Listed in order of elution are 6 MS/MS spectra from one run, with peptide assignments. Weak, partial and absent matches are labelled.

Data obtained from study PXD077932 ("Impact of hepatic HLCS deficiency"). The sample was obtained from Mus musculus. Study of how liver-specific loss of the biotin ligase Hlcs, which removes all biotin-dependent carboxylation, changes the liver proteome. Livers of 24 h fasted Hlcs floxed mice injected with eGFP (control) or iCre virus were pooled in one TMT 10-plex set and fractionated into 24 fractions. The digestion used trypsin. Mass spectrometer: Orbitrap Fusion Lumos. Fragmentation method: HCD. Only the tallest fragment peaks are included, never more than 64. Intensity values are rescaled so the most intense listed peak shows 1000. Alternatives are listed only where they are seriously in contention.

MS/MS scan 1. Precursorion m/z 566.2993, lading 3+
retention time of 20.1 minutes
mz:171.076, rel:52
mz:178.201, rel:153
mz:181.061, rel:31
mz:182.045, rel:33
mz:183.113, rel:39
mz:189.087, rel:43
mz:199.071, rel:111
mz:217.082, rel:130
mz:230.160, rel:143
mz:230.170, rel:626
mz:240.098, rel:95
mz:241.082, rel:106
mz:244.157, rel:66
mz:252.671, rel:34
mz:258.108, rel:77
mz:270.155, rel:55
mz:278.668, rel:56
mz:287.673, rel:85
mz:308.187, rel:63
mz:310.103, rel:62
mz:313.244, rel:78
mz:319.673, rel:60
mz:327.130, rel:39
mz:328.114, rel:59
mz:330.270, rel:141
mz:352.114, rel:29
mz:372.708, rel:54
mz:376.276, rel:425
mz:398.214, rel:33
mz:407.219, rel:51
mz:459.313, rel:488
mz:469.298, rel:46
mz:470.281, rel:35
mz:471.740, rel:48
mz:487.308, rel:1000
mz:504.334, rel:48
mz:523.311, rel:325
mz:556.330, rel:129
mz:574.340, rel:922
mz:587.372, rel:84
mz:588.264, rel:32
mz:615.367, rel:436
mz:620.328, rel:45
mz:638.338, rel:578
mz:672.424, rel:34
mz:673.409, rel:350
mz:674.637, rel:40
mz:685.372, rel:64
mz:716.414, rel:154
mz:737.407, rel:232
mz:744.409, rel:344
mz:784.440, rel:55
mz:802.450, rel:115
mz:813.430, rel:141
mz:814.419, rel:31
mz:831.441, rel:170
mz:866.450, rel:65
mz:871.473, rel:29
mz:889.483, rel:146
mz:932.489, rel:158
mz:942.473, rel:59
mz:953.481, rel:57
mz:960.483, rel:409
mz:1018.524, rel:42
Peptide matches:
1. K[+229.1629]EQESEVDM[+15.9949]K[+229.1629], high
Marked peaks: 487.31 -> b2; 574.34 -> y3-CH4SO; 230.17 -> whole tag; 638.34 -> y3; 459.31 -> a2; 615.37 -> b3; 376.28 -> y1; 960.48 -> b6; 673.41 -> y4-CH4SO; 744.41 -> b4; 523.31 -> y2; 737.41 -> y4; 831.44 -> b5; 932.49 -> a6; 716.41 -> a4; 889.48 -> y6-CH4SO; 330.27 -> a1; 813.43 -> b5-H2O; 217.08 -> ES internal; 802.45 -> y5-CH4SO; 199.07 -> ES-H2O internal; 240.10 -> EQ-H2O internal; 287.67 -> y3-CH4SO++; 587.37 -> a3; 258.11 -> EQ internal; 244.16 -> b2++; 866.45 -> y5; 308.19 -> b3++; 319.67 -> y3++; 942.47 -> b6-H2O; 953.48 -> y6; 372.71 -> b4++; 407.22 -> b5-H2O++; 471.74 -> b6-H2O++; 469.30 -> b2-H2O; 620.33 -> y3-H2O; 189.09 -> ES-CO internal; 1018.52 -> y7-CH4SO; 470.28 -> b2-NH3; 814.42 -> b5-NH3

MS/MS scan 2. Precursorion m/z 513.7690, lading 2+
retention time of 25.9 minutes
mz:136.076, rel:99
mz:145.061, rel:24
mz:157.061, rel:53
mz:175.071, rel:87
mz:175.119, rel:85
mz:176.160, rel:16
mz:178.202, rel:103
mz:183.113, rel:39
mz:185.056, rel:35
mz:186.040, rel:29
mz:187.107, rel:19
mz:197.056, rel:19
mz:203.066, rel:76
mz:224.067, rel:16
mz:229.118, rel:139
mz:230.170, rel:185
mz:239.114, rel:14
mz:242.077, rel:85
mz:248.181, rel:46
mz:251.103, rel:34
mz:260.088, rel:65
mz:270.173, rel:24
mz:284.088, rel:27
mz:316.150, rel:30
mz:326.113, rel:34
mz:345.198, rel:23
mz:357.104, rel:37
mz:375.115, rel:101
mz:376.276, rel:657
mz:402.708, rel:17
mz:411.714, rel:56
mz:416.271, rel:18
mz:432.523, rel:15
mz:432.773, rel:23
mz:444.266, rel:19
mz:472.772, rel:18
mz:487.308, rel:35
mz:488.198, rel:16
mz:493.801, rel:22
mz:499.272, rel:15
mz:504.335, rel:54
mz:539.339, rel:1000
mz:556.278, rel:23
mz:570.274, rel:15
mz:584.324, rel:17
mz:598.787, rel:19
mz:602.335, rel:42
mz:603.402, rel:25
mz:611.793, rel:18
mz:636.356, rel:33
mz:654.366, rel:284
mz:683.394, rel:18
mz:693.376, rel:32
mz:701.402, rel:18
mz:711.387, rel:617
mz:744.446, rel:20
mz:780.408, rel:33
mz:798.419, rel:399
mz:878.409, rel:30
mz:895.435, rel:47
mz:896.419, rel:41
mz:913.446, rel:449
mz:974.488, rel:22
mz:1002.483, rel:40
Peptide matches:
1. SGDDIYK[+229.1629], fairly high
Marked peaks: 539.34 -> y2; 376.28 -> y1; 230.17 -> whole tag; 375.12 -> b4; 136.08 -> imm Y; 242.08 -> b3-H2O; 260.09 -> b3; 357.10 -> b4-H2O; 145.06 -> b2; 488.20 -> b5

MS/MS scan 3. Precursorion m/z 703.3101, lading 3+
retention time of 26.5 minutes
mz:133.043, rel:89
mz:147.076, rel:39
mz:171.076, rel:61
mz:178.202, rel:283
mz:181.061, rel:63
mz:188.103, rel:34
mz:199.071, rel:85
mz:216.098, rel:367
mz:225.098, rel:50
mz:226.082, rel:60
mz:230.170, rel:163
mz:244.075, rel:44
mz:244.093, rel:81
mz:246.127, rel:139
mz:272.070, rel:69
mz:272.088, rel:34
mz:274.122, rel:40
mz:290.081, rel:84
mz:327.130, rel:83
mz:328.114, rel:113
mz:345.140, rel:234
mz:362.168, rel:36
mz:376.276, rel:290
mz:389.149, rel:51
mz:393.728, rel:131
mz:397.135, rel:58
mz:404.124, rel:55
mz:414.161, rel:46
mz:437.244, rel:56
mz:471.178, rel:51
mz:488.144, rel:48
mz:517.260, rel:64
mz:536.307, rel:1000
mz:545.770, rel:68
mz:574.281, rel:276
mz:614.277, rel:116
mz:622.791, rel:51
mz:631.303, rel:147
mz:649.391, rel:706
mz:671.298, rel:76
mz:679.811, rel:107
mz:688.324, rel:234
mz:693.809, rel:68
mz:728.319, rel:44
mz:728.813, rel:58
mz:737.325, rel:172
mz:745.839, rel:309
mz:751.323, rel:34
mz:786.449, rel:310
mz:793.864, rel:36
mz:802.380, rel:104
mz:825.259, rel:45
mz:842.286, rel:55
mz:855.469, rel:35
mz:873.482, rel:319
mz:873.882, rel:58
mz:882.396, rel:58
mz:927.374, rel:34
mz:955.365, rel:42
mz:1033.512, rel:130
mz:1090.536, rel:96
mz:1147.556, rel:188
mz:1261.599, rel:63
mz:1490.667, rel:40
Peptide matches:
1. TNEC[+57.0215]LDNNGGC[+57.0215]SHIC[+57.0215]K[+229.1629], high
Marked peaks: 536.31 -> y2; 649.39 -> y3; 216.10 -> b2; 873.48 -> y5; 786.45 -> y4; 745.84 -> y11++; 376.28 -> y1; 574.28 -> y8++; 688.32 -> y10++; 345.14 -> b3; 1147.56 -> y8; 737.33 -> y11-NH3++; 230.17 -> whole tag; 631.30 -> y9++; 246.13 -> C[+57.0215]L-CO internal; 393.73 -> y4++; 1033.51 -> y6; 328.11 -> b3-NH3; 679.81 -> y10-NH3++; 802.38 -> y12++; 1090.54 -> y7; 133.04 -> imm C(cam); 199.07 -> b2-NH3; 290.08 -> EC[+57.0215] internal; 327.13 -> b3-H2O; 244.09 -> NE internal; 272.07 -> EC[+57.0215]-H2O internal; 545.77 -> y7++; 517.26 -> y6++; 1261.60 -> y9; 226.08 -> NE-H2O internal; 882.40 -> y13++; 873.88 -> y13-NH3++; 437.24 -> y5++; 404.12 -> NEC[+57.0215] internal; 622.79 -> y9-NH3++; 389.15 -> C[+57.0215]LD internal; 225.10 -> SH internal; 488.14 -> b4-NH3; 274.12 -> C[+57.0215]L internal; 1490.67 -> y11; 793.86 -> y12-NH3++; 855.47 -> y5-H2O; 188.10 -> a2

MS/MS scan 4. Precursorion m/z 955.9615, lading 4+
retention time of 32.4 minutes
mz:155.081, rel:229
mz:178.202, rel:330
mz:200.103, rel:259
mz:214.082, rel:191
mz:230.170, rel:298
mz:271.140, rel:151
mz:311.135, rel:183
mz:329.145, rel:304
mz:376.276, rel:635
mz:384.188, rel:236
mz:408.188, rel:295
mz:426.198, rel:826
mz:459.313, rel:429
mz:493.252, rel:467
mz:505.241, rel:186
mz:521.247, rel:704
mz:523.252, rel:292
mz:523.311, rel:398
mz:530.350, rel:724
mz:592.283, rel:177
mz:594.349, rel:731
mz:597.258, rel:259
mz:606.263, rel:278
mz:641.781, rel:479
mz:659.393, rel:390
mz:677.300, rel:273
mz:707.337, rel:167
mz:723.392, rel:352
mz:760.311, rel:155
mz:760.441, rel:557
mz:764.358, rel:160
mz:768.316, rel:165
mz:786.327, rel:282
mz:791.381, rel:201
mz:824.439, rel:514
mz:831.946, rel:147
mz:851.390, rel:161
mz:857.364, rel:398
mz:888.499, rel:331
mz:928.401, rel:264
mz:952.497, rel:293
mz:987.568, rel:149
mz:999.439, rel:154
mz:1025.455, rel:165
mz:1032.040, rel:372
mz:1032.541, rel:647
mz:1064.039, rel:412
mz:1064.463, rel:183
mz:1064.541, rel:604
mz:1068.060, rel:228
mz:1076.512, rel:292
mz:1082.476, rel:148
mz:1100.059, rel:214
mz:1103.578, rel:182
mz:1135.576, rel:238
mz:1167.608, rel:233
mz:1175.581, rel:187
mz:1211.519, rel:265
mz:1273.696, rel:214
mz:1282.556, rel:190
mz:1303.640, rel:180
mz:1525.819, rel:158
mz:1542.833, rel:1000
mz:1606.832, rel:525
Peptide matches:
1. SSGPPPPSGSSGSEAAAGAAAPASQHPATGTGAVQTEAM[+15.9949]K[+229.1629], fairly high
Marked peaks: 1542.83 -> y14-CH4SO; 426.20 -> b5; 594.35 -> y3; 530.35 -> y3-CH4SO; 521.25 -> PASQH internal; 1032.54 -> y19-CH4SO++ 13C; 376.28 -> y1; 1064.54 -> y19++ 13C; 760.44 -> y5-CH4SO; 1606.83 -> y14; 824.44 -> y5; 459.31 -> y2-CH4SO; 1064.04 -> y19++; 523.31 -> y2; 659.39 -> y4-CH4SO; 1032.04 -> y19-CH4SO++; 723.39 -> y4; 888.50 -> y6-CH4SO; 329.15 -> b4; 230.17 -> whole tag; 408.19 -> b5-H2O; 952.50 -> y6; 523.25 -> b6; 1211.52 -> b14; 200.10 -> AAG internal; 384.19 -> PASQ internal; 1273.70 -> y11-CH4SO; 214.08 -> b3-H2O; 1282.56 -> b15; 505.24 -> b6-H2O; 311.14 -> b4-H2O; 1064.46 -> b13-H2O; 707.34 -> b8; 851.39 -> b10; 764.36 -> b9; 271.14 -> AAAG internal; 987.57 -> y7-CH4SO; 1082.48 -> b13

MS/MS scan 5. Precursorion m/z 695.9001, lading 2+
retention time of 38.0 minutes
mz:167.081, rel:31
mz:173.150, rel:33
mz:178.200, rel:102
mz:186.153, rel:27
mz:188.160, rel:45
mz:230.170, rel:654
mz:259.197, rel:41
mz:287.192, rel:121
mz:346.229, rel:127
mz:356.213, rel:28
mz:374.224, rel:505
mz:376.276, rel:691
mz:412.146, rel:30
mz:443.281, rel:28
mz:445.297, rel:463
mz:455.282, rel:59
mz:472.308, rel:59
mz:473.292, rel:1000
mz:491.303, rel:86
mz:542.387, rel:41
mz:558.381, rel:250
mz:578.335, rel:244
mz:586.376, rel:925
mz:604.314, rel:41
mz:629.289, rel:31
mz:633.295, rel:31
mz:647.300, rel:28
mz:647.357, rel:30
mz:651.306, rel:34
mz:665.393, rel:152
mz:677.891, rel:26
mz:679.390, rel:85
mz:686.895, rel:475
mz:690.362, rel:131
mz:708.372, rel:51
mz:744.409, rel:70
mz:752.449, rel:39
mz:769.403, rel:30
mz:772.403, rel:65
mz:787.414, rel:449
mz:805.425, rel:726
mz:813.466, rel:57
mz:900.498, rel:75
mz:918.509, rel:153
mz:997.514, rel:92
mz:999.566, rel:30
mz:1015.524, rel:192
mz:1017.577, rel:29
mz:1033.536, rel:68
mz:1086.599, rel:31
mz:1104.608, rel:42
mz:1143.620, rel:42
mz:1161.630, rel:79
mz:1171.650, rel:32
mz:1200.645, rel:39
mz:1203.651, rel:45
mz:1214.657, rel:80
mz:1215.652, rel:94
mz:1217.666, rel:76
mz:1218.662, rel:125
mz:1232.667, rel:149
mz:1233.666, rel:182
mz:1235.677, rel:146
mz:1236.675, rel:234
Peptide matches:
1. [+229.1629]-GSVLP[+15.9949]NSDK[+229.1629], very low
Marked peaks: 473.29 -> b3; 586.38 -> b4; 805.43 -> y5; 376.28 -> y1; 230.17 -> whole tag; 374.22 -> b2; 686.90 -> precursor-H2O++; 445.30 -> a3; 787.41 -> y5-H2O; 558.38 -> a4; 578.34 -> y3; 1015.52 -> b8; 918.51 -> y6; 346.23 -> a2; 287.19 -> b1; 997.51 -> b8-H2O; 491.30 -> y2; 900.50 -> b7; 455.28 -> b3-H2O; 813.47 -> b6; 1104.61 -> y8; 259.20 -> a1; 1086.60 -> y8-H2O; 999.57 -> y7-H2O; 1017.58 -> y7; 356.21 -> b2-H2O

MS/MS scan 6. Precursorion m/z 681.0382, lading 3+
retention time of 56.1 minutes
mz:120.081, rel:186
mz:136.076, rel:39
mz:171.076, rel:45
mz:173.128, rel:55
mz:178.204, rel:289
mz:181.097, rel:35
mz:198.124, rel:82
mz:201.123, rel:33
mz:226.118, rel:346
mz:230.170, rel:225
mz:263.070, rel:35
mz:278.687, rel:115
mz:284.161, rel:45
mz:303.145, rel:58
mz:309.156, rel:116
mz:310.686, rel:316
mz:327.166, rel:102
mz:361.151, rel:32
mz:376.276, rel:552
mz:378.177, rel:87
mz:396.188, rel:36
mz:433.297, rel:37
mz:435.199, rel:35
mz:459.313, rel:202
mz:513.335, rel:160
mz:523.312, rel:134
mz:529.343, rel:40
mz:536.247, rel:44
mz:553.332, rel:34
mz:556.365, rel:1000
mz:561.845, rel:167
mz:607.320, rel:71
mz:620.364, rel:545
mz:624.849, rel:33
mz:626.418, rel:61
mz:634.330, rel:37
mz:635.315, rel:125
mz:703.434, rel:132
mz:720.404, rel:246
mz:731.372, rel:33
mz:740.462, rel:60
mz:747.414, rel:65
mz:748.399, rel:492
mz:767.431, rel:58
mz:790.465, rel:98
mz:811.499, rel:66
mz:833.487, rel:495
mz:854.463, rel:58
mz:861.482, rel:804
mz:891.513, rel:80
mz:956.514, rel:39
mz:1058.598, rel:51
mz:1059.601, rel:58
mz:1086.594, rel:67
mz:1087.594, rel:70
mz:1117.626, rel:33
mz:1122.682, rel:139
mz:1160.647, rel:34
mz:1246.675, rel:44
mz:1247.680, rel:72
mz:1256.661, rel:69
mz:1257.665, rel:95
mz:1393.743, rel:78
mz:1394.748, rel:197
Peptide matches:
1. YRDTVLLPQTSFPM[+15.9949]K[+229.1629], high
Marked peaks: 556.37 -> y3-CH4SO; 861.48 -> b7; 376.28 -> y1; 620.36 -> y3; 833.49 -> a7; 748.40 -> b6; 226.12 -> PQ internal; 310.69 -> y3++; 720.40 -> a6; 230.17 -> whole tag; 459.31 -> y2-CH4SO; 120.08 -> imm F; 523.31 -> y2; 703.43 -> y4-CH4SO; 635.32 -> b5; 309.16 -> b5-H2O++; 278.69 -> y3-CH4SO++; 327.17 -> PQT internal; 790.47 -> y5-CH4SO; 1257.67 -> b11-H2O 13C; 198.12 -> PQ-CO internal; 891.51 -> y6-CH4SO; 607.32 -> a5; 1087.59 -> b9 13C; 1256.66 -> b11-H2O; 1086.59 -> b9; 303.15 -> b2-NH3; 1059.60 -> a9 13C; 767.43 -> y4; 854.46 -> y5; 173.13 -> TV-CO internal; 1058.60 -> a9; 536.25 -> b4; 136.08 -> imm Y; 435.20 -> b3; 201.12 -> TV internal; 731.37 -> b6-NH3